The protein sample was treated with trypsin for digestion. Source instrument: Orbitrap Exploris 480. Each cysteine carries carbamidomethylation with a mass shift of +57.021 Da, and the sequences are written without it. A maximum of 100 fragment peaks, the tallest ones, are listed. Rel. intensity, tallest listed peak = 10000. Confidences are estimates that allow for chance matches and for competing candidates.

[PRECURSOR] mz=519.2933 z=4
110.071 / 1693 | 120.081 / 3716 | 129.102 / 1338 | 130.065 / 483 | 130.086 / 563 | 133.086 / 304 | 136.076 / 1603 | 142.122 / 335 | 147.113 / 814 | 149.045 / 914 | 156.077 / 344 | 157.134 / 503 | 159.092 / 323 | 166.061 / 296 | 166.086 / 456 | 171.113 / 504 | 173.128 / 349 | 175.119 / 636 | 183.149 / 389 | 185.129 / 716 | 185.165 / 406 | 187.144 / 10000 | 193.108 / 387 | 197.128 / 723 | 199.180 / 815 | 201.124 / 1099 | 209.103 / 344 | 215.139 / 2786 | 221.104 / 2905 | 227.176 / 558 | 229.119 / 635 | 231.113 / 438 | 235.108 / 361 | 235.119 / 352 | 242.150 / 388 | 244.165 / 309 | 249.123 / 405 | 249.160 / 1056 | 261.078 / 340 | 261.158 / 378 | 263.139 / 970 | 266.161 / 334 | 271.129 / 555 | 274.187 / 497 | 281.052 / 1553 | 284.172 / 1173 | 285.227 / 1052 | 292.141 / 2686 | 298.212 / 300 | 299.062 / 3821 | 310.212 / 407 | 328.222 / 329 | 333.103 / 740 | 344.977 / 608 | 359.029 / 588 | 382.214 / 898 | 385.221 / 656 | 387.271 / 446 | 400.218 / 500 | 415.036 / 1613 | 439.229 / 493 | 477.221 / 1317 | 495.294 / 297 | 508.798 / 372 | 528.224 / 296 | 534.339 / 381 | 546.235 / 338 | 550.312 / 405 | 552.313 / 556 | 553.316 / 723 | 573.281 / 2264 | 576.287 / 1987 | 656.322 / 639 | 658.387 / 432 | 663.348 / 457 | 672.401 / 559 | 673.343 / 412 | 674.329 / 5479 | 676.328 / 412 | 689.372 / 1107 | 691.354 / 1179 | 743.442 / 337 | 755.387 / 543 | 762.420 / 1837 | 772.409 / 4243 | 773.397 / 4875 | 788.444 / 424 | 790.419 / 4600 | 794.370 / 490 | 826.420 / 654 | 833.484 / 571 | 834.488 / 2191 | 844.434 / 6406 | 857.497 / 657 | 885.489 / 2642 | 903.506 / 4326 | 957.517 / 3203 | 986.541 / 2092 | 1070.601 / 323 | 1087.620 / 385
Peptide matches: {"TLPHNGAVLTLLAVTGMTHK": 0.99}
Modified residues: none | Formula: C92H156N26O26S | Mass error: +1.7 ppm | Share of listed intensity explained: 62% | Bond coverage: 13 of 19 | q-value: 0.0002
Peaks accounted for: y1 (147.113); y2 (284.172); y3 (385.221); y5 (573.281); y6 (674.329); y7 (773.397); y8 (844.434); y9 (957.517); y10 (1070.601); b2 (215.139); b7 (691.354); b8 (790.419); b9 (903.506); y1-H2O (129.102); y1-NH3 (130.086); y2-H2O (266.161); y6-H2O (656.322); y7-H2O (755.387); y8-H2O (826.420); b2-H2O (197.128); b7-H2O (673.343); b8-H2O (772.409); b9-H2O (885.489); b10-H2O (986.541); b11-H2O++ (550.312); a2 (187.144); a8 (762.420); internal LA-CO (157.134); internal AV (171.113); internal VT-CO (173.128); internal LA (185.129); internal LL-CO (199.180); internal VT (201.124); internal LL (227.176); internal PH (235.119); internal LLA (298.212); internal LTL-H2O (310.212); internal LTL (328.222); internal PHNGA (477.221); internal PHNGAV (576.287); immonium H (110.071)